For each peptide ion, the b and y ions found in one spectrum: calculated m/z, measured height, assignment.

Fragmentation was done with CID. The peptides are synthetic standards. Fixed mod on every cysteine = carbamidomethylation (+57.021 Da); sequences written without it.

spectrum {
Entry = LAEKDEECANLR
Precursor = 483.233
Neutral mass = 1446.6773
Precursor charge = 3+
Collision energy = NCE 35
m/z (Th)  rel. int.  ion
185.1284  110  b2
288.2030  30  y2
314.1711  20  b3
317.1605  60  y5(2+)
381.6818  10  y6(2+)
402.2459  110  y3
408.1927  70  b7(2+)
473.2831  190  y4
523.7266  20  b9(2+)
567.7640  80  y9(2+)
632.2853  1000  y10(2+)
633.3137  200  y5
667.8039  440  y11(2+)
686.3356  20  b6
815.3781  50  b7
}

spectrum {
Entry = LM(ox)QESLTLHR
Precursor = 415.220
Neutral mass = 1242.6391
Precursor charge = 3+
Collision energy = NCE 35
m/z (Th)  rel. int.  ion
156.5926  27  y2(2+)
175.1190  95  y1
213.1346  68  y3(2+)
261.1267  216  b2
263.6584  324  y4(2+)
312.1779  378  y2
320.2005  54  y5(2+)
363.7165  162  y6(2+)
389.1853  41  b3
425.2619  432  y3
428.2378  81  y7(2+)
492.2671  1000  y8(2+)
518.2279  95  b4
526.3096  662  y4
535.2710  68  b9(2+)
565.7848  919  y9(2+)
605.2599  216  b5
639.3937  41  y5
718.3440  108  b6
726.4257  41  y6
819.3917  41  b7
}

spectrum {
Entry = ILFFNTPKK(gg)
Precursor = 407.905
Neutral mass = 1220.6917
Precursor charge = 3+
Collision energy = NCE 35
m/z (Th)  rel. int.  ion
227.1754  180  b2
243.6554  10  y3(2+)
374.2438  10  b3
389.2507  40  y2
424.7349  30  y6(2+)
486.3035  80  y3
498.2691  1000  y7(2+)
554.8111  190  y8(2+)
587.3511  10  y4
635.3552  10  b5
701.3940  30  y5
}

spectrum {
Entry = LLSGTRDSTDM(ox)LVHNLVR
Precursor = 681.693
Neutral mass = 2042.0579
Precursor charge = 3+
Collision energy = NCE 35
m/z (Th)  rel. int.  ion
227.1754  61  b2
319.6903  91  y5(2+)
369.2245  61  y6(2+)
387.2714  61  y3
472.2766  30  b5
499.2842  242  y8(2+)
501.3144  273  y4
523.7593  61  b10(2+)
556.7977  61  y9(2+)
597.2770  212  b11(2+)
607.3215  61  y10(2+)
628.3777  91  b6
638.3733  758  y5
650.8375  364  y11(2+)
653.8190  273  b12(2+)
708.3510  30  y12(2+)
737.4417  273  y6
743.4046  91  b7
771.8827  151  b14(2+)
786.4016  61  y13(2+)
828.9041  182  b15(2+)
830.4366  61  b8
836.9254  61  y14(2+)
850.5258  91  y7
865.4362  121  y15(2+)
885.4462  151  b16(2+)
908.9521  1000  y16(2+)
931.4843  61  b9
934.9803  151  b17(2+)
965.4942  151  y17(2+)
997.5612  30  y8
1046.5112  242  b10
1193.5466  30  b11
1306.6307  61  b12
1405.6991  61  b13
}

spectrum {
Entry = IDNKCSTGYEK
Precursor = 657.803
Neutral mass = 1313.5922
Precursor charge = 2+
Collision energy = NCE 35
m/z (Th)  rel. int.  ion
276.1554  40  y2
439.2187  50  y3
471.2562  160  b4
486.7264  60  y8(2+)
496.2402  150  y4
543.7479  1000  y9(2+)
597.2878  110  y5
601.2614  560  y10(2+)
631.2868  110  b5
684.3199  190  y6
718.3188  30  b6
819.3665  60  b7
844.3505  360  y7
876.3880  20  b8
1039.4513  70  b9
1086.4884  60  y9
1168.4939  70  b10
1201.5154  30  y10
}

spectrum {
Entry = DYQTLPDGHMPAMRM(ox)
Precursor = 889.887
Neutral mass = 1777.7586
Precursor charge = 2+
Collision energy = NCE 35
m/z (Th)  rel. int.  ion
279.0975  10  b2
407.1561  30  b3
473.7064  20  y8(2+)
508.2038  80  b4
579.7463  80  y10(2+)
621.2847  280  y5
636.2883  40  y11(2+)
686.8121  40  y12(2+)
750.8414  30  y13(2+)
752.3252  80  y6
807.3636  90  b14(2+)
832.3731  160  y14(2+)
833.3676  70  b7
946.4056  180  y8
1027.4480  60  b9
1061.4325  20  y9
1158.4852  1000  y10
1271.5693  40  y11
1326.5784  10  b12
1372.6171  30  y12
1457.6188  20  b13
}

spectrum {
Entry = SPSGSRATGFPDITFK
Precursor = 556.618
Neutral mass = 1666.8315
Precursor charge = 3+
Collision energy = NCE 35
m/z (Th)  rel. int.  ion
185.0921  180  b2
272.1241  30  b3
286.6430  20  b6(2+)
294.1812  20  y2
322.1616  10  b7(2+)
329.1456  30  b4
360.7000  290  y6(2+)
372.6854  50  b8(2+)
395.2289  30  y3
401.1961  20  b9(2+)
416.1776  20  b5
434.2342  50  y7(2+)
462.7449  30  y8(2+)
474.7303  300  b10(2+)
508.3130  140  y4
513.2687  60  y9(2+)
523.2567  30  b11(2+)
572.2787  30  b6
580.7702  50  b12(2+)
623.3399  50  y5
626.8379  40  y11(2+)
637.3122  20  b13(2+)
643.3158  40  b7
670.3539  120  y12(2+)
687.8361  80  b14(2+)
698.8646  480  y13(2+)
720.3926  490  y6
742.3806  1000  y14(2+)
744.3635  60  b8
761.3702  20  b15(2+)
790.9070  80  y15(2+)
801.3849  50  b9
867.4611  30  y7
924.4825  50  y8
948.4534  90  b10
1025.5303  10  y9
}

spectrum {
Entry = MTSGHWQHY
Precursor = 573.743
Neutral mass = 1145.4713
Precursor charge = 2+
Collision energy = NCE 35
m/z (Th)  rel. int.  ion
182.0812  63  y1
233.0954  63  b2
319.1401  175  y2
320.1275  16  b3
385.6721  63  y5(2+)
414.1828  95  y6(2+)
447.1987  48  y3
457.6988  381  y7(2+)
483.2060  1000  b8(2+)
508.2227  270  y8(2+)
514.2078  159  b5
633.2780  190  y4
700.2872  79  b6
770.3369  95  y5
827.3583  143  y6
828.3458  222  b7
914.3904  238  y7
965.4047  79  b8
1015.4380  63  y8
}

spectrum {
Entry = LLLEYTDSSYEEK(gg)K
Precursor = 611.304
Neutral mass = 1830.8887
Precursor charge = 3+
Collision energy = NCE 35
m/z (Th)  rel. int.  ion
227.1754  130  b2
340.2595  20  b3
389.2507  30  y2
405.7032  20  y5(2+)
449.2193  10  y6(2+)
469.3021  20  b4
492.7353  30  y7(2+)
518.2933  20  y3
550.2487  10  y8(2+)
600.7726  30  y9(2+)
632.3654  10  b5
647.3359  40  y4
682.3043  160  y10(2+)
746.8256  150  y11(2+)
803.3676  1000  y12(2+)
810.3992  20  y5
859.9096  120  y13(2+)
}